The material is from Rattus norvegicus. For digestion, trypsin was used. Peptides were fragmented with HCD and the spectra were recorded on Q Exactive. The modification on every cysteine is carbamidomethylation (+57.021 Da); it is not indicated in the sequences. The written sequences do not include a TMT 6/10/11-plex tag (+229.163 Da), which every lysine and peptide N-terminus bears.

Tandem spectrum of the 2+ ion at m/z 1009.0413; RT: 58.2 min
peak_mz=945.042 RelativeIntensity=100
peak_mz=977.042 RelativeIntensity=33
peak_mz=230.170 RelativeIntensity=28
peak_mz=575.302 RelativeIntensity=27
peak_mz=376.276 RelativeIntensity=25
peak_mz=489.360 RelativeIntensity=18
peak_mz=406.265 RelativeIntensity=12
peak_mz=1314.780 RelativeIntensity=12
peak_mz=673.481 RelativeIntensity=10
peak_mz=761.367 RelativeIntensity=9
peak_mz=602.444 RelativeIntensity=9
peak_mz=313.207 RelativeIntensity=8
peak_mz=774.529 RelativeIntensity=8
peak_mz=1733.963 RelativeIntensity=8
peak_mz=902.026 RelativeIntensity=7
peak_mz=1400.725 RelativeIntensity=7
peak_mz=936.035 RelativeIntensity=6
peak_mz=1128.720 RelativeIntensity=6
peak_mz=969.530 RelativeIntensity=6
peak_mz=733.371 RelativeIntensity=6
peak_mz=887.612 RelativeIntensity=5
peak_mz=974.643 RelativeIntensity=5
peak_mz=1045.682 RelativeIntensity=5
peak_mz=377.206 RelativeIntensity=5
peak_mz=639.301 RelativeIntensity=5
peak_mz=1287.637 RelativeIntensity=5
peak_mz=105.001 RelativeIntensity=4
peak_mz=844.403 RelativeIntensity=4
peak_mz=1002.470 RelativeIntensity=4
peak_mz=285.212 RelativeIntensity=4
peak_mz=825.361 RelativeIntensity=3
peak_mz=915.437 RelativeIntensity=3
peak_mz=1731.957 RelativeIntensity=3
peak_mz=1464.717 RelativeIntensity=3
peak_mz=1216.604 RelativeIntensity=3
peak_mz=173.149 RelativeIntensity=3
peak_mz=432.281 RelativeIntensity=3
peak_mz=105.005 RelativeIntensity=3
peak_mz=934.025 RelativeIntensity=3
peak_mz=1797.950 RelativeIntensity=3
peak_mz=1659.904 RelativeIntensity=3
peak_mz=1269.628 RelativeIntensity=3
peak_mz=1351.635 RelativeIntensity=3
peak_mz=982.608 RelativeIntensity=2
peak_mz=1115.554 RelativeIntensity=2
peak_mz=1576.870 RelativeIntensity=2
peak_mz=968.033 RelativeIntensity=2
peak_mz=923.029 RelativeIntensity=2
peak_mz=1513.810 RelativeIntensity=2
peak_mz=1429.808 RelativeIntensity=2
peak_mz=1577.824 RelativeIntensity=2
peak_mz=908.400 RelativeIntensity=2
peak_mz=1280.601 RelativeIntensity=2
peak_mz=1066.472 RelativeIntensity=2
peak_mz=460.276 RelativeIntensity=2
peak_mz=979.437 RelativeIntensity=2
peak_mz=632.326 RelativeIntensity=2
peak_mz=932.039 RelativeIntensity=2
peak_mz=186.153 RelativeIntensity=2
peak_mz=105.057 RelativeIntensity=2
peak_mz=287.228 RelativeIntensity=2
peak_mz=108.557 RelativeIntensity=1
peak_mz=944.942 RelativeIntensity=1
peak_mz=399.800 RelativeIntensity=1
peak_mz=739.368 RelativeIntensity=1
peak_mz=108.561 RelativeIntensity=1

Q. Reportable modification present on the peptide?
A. Yes, list oxidation on M1 and oxidation on M6.

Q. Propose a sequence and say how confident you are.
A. M(+15.99)FDGEM(+15.99)ASLTAILK (99%)

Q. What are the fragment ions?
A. 230.170: tag ion | 376.276: y1+ | 377.206: b1+ | 460.276: b2-CH4SO+ | 489.360: y2+ | 575.302: b3-CH4SO+ | 602.444: y3+ | 632.326: b4-CH4SO+ | 639.301: b3+ | 673.481: y4+ | 761.367: b5-CH4SO+ | 774.529: y5+ | 825.361: b5+ | 887.612: y6+ | 908.400: b6-CH4SO+ | 974.643: y7+ | 977.042: parent-CH4SO++ | 979.437: b7-CH4SO+ | 1045.682: y8+ | 1066.472: b8-CH4SO+ | 1128.720: y9-CH4SO+ | 1280.601: b10-CH4SO+ | 1314.780: y11-CH4SO+ | 1351.635: b11-CH4SO+ | 1429.808: y12-CH4SO+ | 1464.717: b12-CH4SO+ | 1576.870: y13-CH4SO+

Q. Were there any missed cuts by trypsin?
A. None.

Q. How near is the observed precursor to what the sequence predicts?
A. Taking 1009.0411 as the calculated m/z, the error equals +0.2 ppm.

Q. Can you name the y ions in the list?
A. y1, y2, y3, y4, y5, y6, y7 and y8.

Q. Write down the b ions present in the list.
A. b1, b3 and b5.